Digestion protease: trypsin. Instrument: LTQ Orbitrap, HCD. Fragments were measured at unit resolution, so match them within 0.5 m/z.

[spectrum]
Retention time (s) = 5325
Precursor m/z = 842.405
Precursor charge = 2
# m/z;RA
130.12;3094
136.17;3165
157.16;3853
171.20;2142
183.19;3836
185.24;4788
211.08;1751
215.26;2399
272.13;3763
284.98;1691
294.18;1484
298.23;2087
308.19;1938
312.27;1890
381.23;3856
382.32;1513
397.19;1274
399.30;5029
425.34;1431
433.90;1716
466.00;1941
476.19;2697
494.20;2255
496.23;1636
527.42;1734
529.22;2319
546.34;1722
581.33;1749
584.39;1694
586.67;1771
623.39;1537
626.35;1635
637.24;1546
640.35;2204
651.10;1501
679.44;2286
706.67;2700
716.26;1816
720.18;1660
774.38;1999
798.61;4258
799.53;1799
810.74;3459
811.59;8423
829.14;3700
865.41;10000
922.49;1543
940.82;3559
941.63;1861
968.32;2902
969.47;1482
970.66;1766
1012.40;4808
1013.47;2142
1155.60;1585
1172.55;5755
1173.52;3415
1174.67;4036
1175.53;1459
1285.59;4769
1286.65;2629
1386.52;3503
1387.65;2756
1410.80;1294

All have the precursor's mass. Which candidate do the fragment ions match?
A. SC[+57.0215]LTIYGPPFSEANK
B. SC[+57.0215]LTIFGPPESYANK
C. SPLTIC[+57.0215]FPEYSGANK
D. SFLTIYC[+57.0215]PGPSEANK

C, that is, SPLTIC[+57.0215]FPEYSGANK. Matched b and y ions by option: 2 for A, 1 for B, 11 for C and 2 for D.

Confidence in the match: near certain, 99%
What each peak is:
136.17,immonium Y
157.16,a2
185.24,b2
298.23,b3
381.23,b4-H2O
399.30,b4
476.19,y5
494.20,b5-H2O
586.67,y10^2
865.41,y8
1012.40,y9
1013.47,y9 13C
1172.55,y10
1173.52,y10 13C
1285.59,y11
1286.65,y11 13C
1386.52,y12
1387.65,y12 13C